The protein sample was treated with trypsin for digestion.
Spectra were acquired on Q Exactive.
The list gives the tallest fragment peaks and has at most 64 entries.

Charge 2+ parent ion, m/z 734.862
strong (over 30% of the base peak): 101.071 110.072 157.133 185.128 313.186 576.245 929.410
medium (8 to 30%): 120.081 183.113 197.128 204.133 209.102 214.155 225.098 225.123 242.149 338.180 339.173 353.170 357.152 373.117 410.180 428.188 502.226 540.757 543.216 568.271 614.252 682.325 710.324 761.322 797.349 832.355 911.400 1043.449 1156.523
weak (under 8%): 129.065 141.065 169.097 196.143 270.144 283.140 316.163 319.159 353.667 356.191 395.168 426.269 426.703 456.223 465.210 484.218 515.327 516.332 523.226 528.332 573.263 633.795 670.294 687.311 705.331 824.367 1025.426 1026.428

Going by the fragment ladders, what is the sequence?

The precursor at m/z 734.862, charge 2+, has a neutral mass of 1467.709 Da.

Here is the y series, read from the C-terminus and starting from water plus a proton (19.018):
y ion 357.152: +338.134 = residues left unassigned
y ion 428.188: +71.036 = A
y ion 543.216: +115.028 = D
y ion 614.252: +71.036 = A
y ion 761.322: +147.070 = F
y ion 832.355: +71.033 = A
y ion 929.410: +97.055 = P
y ion 1043.449: +114.039 = N
y ion 1156.523: +113.074 = L/I
Between the last y ion and the whole peptide (MH+): 312.19 = tentatively R + R

b series from the N-terminal end, starting value H+ (1.007):
b2 185.128: +184.121 = tentatively A + L/I, order unknown
b3 313.186: +128.058 = Q
b4 426.269: +113.083 = L/I

These steps get as far as [gap 184.121]QLNPAFADA[gap 338.134], leaving the gaps open. Read L as L or I.

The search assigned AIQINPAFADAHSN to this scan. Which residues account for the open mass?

AI accounts for the 184.121 gap (calc. 184.121).
HSN accounts for the 338.134 gap (calc. 338.134).
The peptide's calculated mass is 1467.711 Da.

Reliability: firm
Labelled peaks:
- b(3), 313.186
- y(9), 929.410
- immonium Q, 101.071
- a(2), 157.133
- b(2), 185.128
- immonium H, 110.072
- y(3), 357.152
- y(10), 1043.449
- IQ internal, 242.149
- y(7), 761.322
- immonium F, 120.081
- y(9)-18, 911.400
- y(6), 614.252
- y(4), 428.188
- y(5), 543.216
- IQ-28 internal, 214.155
- y(11), 1156.523
- y(8), 832.355
- AH internal, 209.102
- PAFAD internal, 502.226
- y(4)-18, 410.180
- HS internal, 225.098
- QIN internal, 356.191
- PAFADA internal, 573.263
- y(10)-17, 1026.428
- b(4), 426.269
- NPA internal, 283.140
- PA internal, 169.097
- y(12)-18(2+), 633.795
- ADAH internal, 395.168
- PAF internal, 316.163
- y(9)(2+), 465.210